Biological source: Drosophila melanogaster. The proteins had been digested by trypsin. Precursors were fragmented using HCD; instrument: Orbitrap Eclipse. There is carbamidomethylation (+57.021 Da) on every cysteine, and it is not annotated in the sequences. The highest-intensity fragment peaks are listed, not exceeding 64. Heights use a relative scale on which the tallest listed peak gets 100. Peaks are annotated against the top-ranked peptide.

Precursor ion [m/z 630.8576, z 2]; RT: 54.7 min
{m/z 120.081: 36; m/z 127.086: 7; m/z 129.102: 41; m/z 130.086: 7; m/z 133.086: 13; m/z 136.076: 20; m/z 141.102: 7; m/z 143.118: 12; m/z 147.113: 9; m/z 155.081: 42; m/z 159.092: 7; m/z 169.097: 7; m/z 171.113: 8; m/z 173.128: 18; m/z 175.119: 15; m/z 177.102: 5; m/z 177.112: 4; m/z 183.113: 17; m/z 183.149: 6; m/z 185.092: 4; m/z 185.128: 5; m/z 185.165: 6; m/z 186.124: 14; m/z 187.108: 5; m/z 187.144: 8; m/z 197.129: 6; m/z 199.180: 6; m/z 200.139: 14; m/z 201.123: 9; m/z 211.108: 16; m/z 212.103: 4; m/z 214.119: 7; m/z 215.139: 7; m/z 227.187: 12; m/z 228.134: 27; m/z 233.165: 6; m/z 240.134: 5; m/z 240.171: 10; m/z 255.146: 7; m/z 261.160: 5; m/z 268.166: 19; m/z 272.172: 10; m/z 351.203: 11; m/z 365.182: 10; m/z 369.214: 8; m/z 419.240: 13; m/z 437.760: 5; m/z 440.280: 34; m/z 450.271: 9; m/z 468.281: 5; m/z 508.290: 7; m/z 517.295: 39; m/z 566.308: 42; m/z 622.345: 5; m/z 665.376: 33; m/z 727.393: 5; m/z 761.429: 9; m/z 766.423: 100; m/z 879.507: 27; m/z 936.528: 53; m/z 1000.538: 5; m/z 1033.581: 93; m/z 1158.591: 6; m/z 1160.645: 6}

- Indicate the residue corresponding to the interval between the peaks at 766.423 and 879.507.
  The spacing of 113.084 matches leucine or isoleucine (L/I), whose residue mass is 113.084.

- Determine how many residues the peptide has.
  11 amino acid residues.

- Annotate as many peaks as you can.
  y1+ at 175.119, y2+ at 272.172, y3+ at 419.240, y4+ at 566.308, y5+ at 665.376, y6+ at 766.423, y7+ at 879.507, y8+ at 936.528, y9+ at 1033.581, y9++ at 517.295, b2+ at 228.134, y2-NH3+ at 255.146, y9-H2O++ at 508.290, b2-NH3+ at 211.108, b4-NH3+ at 365.182, a2+ at 200.139, precursor-NH3++ at 622.345, int(PG-CO) at 127.086, int(GI-CO) at 143.118, int(PG) at 155.081, int(GI) at 171.113, int(TV-CO) at 173.128, int(TV-H2O) at 183.113, int(IT-CO) at 187.144, int(IT-H2O) at 197.129, int(TV) at 201.123, int(NP) at 212.103, int(IT) at 215.139, int(PGI) at 268.166, int(PGIT) at 369.214, int(PGITV) at 468.281, F immonium at 120.081

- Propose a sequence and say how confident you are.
  LNPGITVFFPR
Posterior probability: 99%

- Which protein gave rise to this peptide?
  FI04003p (CG1371-RA, B9EQR0), residues 1055 to 1065; number of other genes with the same peptide: 2.